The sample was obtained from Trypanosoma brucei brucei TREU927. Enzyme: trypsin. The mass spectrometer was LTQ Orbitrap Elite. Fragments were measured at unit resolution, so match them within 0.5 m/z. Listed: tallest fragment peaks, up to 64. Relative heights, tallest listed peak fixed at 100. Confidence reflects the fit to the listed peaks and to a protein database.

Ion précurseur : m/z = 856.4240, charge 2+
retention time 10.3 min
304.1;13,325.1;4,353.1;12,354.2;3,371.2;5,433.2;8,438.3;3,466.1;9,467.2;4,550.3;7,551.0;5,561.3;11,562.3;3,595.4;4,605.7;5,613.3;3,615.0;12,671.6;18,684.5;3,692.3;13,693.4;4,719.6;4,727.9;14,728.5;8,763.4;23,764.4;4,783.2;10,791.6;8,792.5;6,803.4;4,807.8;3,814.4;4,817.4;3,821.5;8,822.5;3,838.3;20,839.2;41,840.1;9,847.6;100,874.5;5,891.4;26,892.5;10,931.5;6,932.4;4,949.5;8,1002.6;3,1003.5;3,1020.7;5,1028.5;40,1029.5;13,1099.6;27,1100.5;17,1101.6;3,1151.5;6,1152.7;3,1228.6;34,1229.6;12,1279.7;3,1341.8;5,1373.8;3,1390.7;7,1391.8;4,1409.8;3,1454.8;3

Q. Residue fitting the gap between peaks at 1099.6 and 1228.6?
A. Gap 129.0: glutamate (E), residue mass 129.0.

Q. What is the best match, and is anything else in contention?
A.
1. EQLIEAHQAMKEER (prob. 99%)

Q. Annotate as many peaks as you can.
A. {"y2": 304.1, "b3-H2O": 353.1, "b3": 371.2, "y3": 433.2, "y9^2+": 550.3, "y4": 561.3, "y4 iso1": 562.3, "b5-H2O": 595.4, "b5": 613.3, "y10^2+": 615.0, "y11^2+": 671.6, "y5": 692.3, "y5 iso1": 693.4, "y12^2+": 727.9, "y6": 763.4, "y6 iso1": 764.4, "b7-H2O": 803.4, "b7": 821.5, "b7 iso1": 822.5, "precursor-H2O^2+": 847.6, "y7-NH3": 874.5, "y7": 891.4, "y7 iso1": 892.5, "b8-H2O": 931.5, "b8": 949.5, "b9-H2O": 1002.6, "y8": 1028.5, "y8 iso1": 1029.5, "y9": 1099.6, "y9 iso1": 1100.5, "b10": 1151.5, "b10 iso1": 1152.7, "y10": 1228.6, "y10 iso1": 1229.6, "b11": 1279.7, "y11": 1341.8, "b12-H2O": 1390.7, "y12": 1454.8}